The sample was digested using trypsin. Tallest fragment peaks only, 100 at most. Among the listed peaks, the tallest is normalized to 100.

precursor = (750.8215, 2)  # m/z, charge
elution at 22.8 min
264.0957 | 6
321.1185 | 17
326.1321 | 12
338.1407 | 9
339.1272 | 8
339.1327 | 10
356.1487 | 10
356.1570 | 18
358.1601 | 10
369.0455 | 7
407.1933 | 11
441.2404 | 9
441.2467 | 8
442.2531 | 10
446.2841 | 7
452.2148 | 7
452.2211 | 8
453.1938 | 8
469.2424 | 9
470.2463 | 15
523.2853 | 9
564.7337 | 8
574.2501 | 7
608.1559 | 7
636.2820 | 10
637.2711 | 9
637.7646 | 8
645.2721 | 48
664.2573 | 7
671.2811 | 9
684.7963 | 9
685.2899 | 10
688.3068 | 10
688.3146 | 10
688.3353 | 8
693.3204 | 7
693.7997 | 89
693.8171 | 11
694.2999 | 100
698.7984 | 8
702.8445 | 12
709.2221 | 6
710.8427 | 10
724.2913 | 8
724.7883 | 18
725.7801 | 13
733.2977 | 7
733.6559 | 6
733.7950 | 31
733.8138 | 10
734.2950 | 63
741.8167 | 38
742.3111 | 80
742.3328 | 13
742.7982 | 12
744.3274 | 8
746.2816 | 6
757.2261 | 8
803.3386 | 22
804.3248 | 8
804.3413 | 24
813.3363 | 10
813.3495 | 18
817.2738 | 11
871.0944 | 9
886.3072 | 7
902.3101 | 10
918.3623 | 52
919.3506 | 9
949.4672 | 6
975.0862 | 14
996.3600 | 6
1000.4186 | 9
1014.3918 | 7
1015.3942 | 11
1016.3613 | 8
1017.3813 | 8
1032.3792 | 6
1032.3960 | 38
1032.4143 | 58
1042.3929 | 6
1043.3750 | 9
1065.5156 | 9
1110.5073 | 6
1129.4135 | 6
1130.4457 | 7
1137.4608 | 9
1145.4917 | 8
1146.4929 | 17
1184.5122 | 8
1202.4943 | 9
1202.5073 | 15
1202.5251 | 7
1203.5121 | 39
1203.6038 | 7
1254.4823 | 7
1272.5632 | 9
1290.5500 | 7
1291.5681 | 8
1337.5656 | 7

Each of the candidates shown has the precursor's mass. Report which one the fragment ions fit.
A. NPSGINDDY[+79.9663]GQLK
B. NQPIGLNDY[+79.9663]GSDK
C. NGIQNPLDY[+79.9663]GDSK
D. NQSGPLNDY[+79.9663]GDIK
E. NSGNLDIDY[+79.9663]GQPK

Choice A (NPSGINDDY[+79.9663]GQLK).

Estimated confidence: 99%
Annotated peaks:
| m/z | ion |
|---|---|
| 688.31 | y5 |
| 803.34 | y6 +D |
| 918.36 | y7 +D |
| 1032.40 | y8 +N |
| 1145.49 | y9 +I |
| 1202.51 | y10 +G |
| 645.27 | y11^2+ +S |
| 693.80 | y12^2+ +P |
| 356.16 | b4 |
| 469.24 | b5 +I |
| 813.34 | b8 +NDD |
| 671.28 | y5-17 |
| 1014.39 | y8-18 |
| 564.73 | y9-17^2+ |
| 1184.51 | y10-18 |
| 684.80 | y12-18^2+ |
| 685.29 | y12-17^2+ |
| 339.13 | b4-17 |
| 452.21 | b5-17 |
| 441.25 | a5 |
| 741.82 | precursor-18^2+ |
| 742.31 | precursor-17^2+ |
| 694.30 | y12^2+ 13C |